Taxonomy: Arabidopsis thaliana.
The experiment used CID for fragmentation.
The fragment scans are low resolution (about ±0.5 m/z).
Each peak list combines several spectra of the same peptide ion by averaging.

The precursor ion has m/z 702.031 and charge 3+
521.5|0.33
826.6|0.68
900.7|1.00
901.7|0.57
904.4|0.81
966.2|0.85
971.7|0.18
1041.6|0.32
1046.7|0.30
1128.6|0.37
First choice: [+304.2054]-GLGMTVISHDPYAPADR (prob. 60%)
Annotated peaks: 521.5 (y9++) | 904.4 (y8) | 1041.6 (y9) | 1128.6 (y10)